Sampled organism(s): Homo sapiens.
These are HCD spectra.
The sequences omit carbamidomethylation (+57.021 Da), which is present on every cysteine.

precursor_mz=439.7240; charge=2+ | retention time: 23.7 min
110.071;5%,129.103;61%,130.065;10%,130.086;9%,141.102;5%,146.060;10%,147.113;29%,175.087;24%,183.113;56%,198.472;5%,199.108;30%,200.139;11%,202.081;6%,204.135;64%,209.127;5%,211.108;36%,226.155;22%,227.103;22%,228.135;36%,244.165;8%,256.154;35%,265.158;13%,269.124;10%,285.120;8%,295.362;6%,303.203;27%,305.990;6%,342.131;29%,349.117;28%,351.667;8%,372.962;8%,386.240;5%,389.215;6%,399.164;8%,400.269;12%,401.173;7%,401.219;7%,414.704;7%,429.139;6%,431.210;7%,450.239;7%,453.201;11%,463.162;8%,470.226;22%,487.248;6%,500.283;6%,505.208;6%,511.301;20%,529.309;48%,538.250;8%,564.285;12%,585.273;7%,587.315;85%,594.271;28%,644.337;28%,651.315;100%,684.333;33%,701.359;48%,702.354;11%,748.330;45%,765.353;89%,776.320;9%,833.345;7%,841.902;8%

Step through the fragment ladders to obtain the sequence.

The 2+ precursor at m/z 439.7240 corresponds to a neutral mass of 877.433 Da.

y series, C-terminal residue first, counted from water plus a proton (19.018):
y1 147.113: +128.095 = K
y2 204.135: +57.022 = G
y3 303.203: +99.068 = V
y4 450.239: +147.036 = M(+15.99)
y5 564.285: +114.046 = N
y6 651.315: +87.030 = S
y7 765.353: +114.038 = N
From the end of the y ladder to the whole peptide (MH+): 113.09 = L/I

This spectrum was matched to LNSNM(+15.99)VGK, which has a computed mass of 877.433 Da. Telling L from I takes more than these masses.

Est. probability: 99%
Matched peaks:
  147.113 y(1)
  204.135 y(2)
  303.203 y(3)
  450.239 y(4)
  564.285 y(5)
  651.315 y(6)
  765.353 y(7)
  228.135 b(2)
  129.103 y(1)-18
  130.086 y(1)-17
  386.240 y(4)-64
  500.283 y(5)-64
  587.315 y(6)-64
  701.359 y(7)-64
  748.330 y(7)-17
  211.108 b(2)-17
  200.139 a(2)
  431.210 prec-17^2+
  349.117 int SNM(+15.99)
  463.162 int NSNM(+15.99)